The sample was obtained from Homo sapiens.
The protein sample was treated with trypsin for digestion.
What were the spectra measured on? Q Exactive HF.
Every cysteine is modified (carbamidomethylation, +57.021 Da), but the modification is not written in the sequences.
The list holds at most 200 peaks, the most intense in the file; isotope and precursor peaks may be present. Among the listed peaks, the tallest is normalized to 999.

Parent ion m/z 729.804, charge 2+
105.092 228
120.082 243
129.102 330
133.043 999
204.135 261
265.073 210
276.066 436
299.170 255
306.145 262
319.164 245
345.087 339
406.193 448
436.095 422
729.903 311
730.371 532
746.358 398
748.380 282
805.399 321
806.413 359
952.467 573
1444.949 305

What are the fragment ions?
204.135 [y(2) +GK], 319.164 [y(3) +D], 406.193 [y(4) +S], 748.380 [y(7) +TLQ], 805.399 [y(8) +G], 952.467 [y(9) +F], 276.066 [b(2) +CD], 436.095 [b(3) +C], 129.102 [y(1)-18], 133.043 [a(1)], 306.145 [int(FGT)], 120.082 [imm. F]

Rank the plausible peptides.
CDCAFGTLQSDGK
Chance of being right: 0.99
Other possibilities: -

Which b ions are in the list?
b2 and b3.

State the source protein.
Low-density lipoprotein receptor-related protein 2 (LRP2, P98164), residues 2368 to 2380.

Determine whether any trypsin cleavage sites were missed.
Zero.

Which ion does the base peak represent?
m/z 133.043 is assigned as a(1), that is, the first residue (C), charge 1+, minus CO.